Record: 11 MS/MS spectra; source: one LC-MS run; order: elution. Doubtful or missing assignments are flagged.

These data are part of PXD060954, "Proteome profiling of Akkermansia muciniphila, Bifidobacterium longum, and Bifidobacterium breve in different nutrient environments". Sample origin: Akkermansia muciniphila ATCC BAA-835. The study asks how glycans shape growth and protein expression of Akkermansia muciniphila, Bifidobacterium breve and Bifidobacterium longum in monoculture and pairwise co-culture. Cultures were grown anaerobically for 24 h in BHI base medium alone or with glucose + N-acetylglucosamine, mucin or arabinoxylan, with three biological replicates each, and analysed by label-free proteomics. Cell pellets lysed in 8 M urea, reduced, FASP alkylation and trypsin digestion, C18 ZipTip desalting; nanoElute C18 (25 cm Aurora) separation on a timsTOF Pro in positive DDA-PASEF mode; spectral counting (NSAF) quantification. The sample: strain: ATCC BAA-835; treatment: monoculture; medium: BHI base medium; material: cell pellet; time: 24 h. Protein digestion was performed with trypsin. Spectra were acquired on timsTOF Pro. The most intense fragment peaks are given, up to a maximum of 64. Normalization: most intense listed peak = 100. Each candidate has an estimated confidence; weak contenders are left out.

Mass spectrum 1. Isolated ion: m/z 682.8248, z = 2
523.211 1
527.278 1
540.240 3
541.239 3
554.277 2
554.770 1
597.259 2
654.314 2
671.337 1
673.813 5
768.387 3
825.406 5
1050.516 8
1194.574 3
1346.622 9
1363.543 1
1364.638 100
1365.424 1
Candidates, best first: no peptide assigned
Observed mass: 1363.635 Da

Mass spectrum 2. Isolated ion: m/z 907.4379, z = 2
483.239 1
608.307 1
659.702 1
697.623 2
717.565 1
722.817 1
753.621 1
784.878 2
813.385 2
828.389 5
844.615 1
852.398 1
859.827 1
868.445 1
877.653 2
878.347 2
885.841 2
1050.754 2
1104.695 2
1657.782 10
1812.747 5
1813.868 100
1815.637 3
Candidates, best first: none found
Observed mass: 1812.861 Da

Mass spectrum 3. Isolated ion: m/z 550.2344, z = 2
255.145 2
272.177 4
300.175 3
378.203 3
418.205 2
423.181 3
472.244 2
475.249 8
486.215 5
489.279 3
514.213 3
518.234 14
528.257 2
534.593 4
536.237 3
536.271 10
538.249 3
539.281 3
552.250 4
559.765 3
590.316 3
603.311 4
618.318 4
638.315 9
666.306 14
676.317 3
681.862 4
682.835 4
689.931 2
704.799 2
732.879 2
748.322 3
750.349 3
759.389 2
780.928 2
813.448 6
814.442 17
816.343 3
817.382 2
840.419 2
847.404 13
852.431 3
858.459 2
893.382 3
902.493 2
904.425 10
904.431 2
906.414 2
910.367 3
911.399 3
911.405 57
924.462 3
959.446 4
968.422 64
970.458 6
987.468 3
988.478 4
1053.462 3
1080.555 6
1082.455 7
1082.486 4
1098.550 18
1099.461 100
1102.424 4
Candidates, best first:
#1 MGPMM(ox)EM(ox)IK [55%]
#2 MGPM(ox)MEM(ox)IK [30%]
#3 something unlisted [15%]
Observed mass: 1098.454 Da
Identified fragments for the leading candidate:
255.145 2 unassigned
272.177 4 unassigned
300.175 3 unassigned
378.203 3 unassigned
418.205 2 unassigned
423.181 3 unassigned
472.244 2 unassigned
475.249 8 unassigned
486.215 5 unassigned
489.279 3 unassigned
514.213 3 unassigned
518.234 14 p-CH4SO^2
528.257 2 unassigned
534.593 4 unassigned
536.237 3 unassigned
536.271 10 y4
538.249 3 unassigned
539.281 3 unassigned
552.250 4 unassigned
559.765 3 unassigned
590.316 3 unassigned
603.311 4 unassigned
618.318 4 unassigned
638.315 9 unassigned
666.306 14 unassigned
676.317 3 unassigned
681.862 4 unassigned
682.835 4 unassigned
689.931 2 unassigned
704.799 2 unassigned
732.879 2 unassigned
748.322 3 unassigned
750.349 3 y6-CH4SO
759.389 2 unassigned
780.928 2 unassigned
813.448 6 unassigned
814.442 17 unassigned
816.343 3 unassigned
817.382 2 unassigned
840.419 2 unassigned
847.404 13 y7-CH4SO
852.431 3 unassigned
858.459 2 unassigned
893.382 3 y7-H2O
902.493 2 unassigned
904.425 10 y8-CH4SO
904.431 2 unassigned
906.414 2 unassigned
910.367 3 unassigned
911.399 3 unassigned
911.405 57 y7
924.462 3 unassigned
959.446 4 unassigned
968.422 64 y8
970.458 6 unassigned
987.468 3 unassigned
988.478 4 unassigned
1053.462 3 unassigned
1080.555 6 unassigned
1082.455 7 unassigned
1082.486 4 unassigned
1098.550 18 unassigned
1099.461 100 p
1102.424 4 unassigned

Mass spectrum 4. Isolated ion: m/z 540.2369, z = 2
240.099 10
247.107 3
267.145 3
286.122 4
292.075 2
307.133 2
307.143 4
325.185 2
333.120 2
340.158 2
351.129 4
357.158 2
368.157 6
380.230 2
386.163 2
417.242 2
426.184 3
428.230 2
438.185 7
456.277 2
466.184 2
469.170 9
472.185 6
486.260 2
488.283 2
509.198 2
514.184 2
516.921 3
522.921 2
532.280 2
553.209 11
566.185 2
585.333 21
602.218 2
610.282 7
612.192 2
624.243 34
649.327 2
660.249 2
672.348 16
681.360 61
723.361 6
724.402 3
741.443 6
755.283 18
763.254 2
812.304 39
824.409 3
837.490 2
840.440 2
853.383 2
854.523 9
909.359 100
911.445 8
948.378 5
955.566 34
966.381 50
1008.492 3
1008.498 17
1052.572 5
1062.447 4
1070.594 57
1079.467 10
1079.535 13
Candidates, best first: unknown
Observed mass: 1078.459 Da
Seems to contain ions of: EQQYDTLRPAIER/3 at m/z 540.27, with y4 488.283, y5 585.333, y7 854.523, y8 955.566, y9 1070.594

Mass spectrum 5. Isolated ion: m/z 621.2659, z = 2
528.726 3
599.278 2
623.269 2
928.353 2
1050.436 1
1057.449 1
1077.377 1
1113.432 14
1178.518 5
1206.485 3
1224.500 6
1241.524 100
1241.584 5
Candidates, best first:
#1 KGQMEDM(ox)VC(cam)K [35%]
#2 KGQM(ox)EDMVC(cam)K [25%]
#3 something unlisted [40%]
Observed mass: 1240.517 Da
Identified fragments for the leading candidate:
528.726 3 unassigned
599.278 2 unassigned
623.269 2 unassigned
928.353 2 y7
1050.436 1 unassigned
1057.449 1 unassigned
1077.377 1 unassigned
1113.432 14 y9
1178.518 5 unassigned
1206.485 3 unassigned
1224.500 6 unassigned
1241.524 100 unassigned
1241.584 5 unassigned

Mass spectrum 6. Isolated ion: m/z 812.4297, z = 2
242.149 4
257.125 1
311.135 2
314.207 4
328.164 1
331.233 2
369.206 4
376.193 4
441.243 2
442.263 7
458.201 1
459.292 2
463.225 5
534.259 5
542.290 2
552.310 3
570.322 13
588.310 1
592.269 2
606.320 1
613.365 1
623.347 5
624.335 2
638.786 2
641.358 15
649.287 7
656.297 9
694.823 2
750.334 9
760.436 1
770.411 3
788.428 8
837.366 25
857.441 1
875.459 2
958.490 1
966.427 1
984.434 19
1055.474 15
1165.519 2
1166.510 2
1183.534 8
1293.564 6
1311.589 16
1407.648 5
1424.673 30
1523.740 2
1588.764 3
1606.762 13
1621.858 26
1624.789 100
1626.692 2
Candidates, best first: unidentified
Observed mass: 1622.845 Da
Seems to contain ions of: TVLQQAFSTDASSNR/2 at m/z 812.90, with b3 314.207, y3 376.193, b4 442.263, y4 463.225, y5 534.259, b5 570.322, b6 641.358, y6 649.287, y7 750.334, b7 788.428, y8 837.366, b8 875.459, y9 984.434, y10 1055.474, y11 1183.534, y12 1311.589, y13 1424.673, y14 1523.740

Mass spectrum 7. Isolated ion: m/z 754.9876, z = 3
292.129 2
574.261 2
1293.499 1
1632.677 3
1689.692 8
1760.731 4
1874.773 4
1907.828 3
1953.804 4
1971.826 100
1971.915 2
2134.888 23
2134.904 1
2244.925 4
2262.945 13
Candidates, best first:
#1 GAYPNAGPIEWDSEM(ox)HGMER [50%]
#2 GAYPNAGPIEWDSEMHGM(ox)ER [40%]
Observed mass: 2261.941 Da
Identified fragments for the leading candidate:
292.129 2 b3
574.261 2 b6
1293.499 1 y10
1632.677 3 y13
1689.692 8 y14
1760.731 4 y15
1874.773 4 y16
1907.828 3 y17-CH4SO
1953.804 4 y17-H2O
1971.826 100 y17
1971.915 2 unassigned
2134.888 23 y18
2134.904 1 unassigned
2244.925 4 unassigned
2262.945 13 p

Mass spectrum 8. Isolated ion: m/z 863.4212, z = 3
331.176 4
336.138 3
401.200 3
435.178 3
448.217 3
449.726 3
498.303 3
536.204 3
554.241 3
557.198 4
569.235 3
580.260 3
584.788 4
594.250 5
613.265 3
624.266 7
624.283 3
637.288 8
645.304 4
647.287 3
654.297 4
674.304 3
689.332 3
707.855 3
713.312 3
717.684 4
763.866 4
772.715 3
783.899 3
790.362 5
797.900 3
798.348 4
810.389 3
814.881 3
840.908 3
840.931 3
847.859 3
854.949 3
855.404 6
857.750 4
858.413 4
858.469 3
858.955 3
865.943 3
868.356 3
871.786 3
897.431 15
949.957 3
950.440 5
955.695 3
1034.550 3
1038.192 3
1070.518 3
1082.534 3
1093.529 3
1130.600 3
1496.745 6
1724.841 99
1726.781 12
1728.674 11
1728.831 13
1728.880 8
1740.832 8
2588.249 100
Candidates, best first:
#1 YIYIHGTNDTELLGTPASHGC(cam)IR [60%]
#2 something unlisted [40%]
Observed mass: 2587.242 Da
Identified fragments:
331.176 4 unassigned
336.138 3 unassigned
401.200 3 unassigned
435.178 3 unassigned
448.217 3 unassigned
449.726 3 unassigned
498.303 3 unassigned
536.204 3 unassigned
554.241 3 unassigned
557.198 4 unassigned
569.235 3 unassigned
580.260 3 unassigned
584.788 4 y11^2
594.250 5 unassigned
613.265 3 unassigned
624.266 7 unassigned
624.283 3 unassigned
637.288 8 unassigned
645.304 4 b11-H2O^2
647.287 3 unassigned
654.297 4 b11^2
674.304 3 unassigned
689.332 3 unassigned
707.855 3 unassigned
713.312 3 unassigned
717.684 4 unassigned
763.866 4 unassigned
772.715 3 unassigned
783.899 3 unassigned
790.362 5 unassigned
797.900 3 unassigned
798.348 4 unassigned
810.389 3 unassigned
814.881 3 unassigned
840.908 3 unassigned
840.931 3 unassigned
847.859 3 unassigned
854.949 3 unassigned
855.404 6 unassigned
857.750 4 p-NH3^3
858.413 4 unassigned
858.469 3 unassigned
858.955 3 unassigned
865.943 3 unassigned
868.356 3 unassigned
871.786 3 unassigned
897.431 15 y8
949.957 3 y18^2
950.440 5 unassigned
955.695 3 unassigned
1034.550 3 unassigned
1038.192 3 unassigned
1070.518 3 unassigned
1082.534 3 unassigned
1093.529 3 unassigned
1130.600 3 unassigned
1496.745 6 unassigned
1724.841 99 unassigned
1726.781 12 unassigned
1728.674 11 unassigned
1728.831 13 unassigned
1728.880 8 unassigned
1740.832 8 y16
2588.249 100 p

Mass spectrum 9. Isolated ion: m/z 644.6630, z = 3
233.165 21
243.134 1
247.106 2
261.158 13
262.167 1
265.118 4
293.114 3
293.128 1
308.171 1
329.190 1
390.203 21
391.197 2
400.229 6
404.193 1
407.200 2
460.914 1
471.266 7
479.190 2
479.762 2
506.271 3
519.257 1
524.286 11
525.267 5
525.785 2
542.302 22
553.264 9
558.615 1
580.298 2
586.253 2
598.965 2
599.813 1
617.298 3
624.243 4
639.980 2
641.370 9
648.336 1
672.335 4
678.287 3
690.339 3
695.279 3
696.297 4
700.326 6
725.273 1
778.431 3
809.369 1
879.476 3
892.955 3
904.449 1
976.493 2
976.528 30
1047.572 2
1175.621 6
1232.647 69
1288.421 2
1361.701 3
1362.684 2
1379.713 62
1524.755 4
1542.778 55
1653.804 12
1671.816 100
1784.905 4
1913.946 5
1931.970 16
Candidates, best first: none found
Observed mass: 1930.967 Da

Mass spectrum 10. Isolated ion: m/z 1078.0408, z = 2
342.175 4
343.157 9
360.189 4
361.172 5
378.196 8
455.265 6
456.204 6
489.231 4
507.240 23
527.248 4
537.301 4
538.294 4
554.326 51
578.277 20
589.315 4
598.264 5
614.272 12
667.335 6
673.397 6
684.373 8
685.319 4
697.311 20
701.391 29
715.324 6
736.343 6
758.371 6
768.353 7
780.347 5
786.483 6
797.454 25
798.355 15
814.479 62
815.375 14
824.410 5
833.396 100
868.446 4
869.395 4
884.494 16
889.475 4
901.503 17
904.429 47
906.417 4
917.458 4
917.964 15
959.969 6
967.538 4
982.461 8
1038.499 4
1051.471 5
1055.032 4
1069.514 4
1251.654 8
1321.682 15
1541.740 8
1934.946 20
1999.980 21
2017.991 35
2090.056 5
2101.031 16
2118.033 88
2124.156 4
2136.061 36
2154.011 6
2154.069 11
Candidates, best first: unknown
Observed mass: 2154.067 Da

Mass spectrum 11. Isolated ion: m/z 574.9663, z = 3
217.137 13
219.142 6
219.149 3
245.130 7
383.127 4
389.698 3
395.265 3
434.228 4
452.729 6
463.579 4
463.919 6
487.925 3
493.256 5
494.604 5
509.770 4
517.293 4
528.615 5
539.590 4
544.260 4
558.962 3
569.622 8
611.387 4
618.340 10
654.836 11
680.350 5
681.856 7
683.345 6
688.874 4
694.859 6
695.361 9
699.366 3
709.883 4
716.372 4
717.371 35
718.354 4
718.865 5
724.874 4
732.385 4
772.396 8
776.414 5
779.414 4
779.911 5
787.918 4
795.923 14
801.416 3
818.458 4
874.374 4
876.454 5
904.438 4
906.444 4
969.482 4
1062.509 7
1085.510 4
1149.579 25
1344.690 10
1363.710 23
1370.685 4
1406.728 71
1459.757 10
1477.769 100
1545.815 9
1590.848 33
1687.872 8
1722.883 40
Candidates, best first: not identified
Observed mass: 1721.877 Da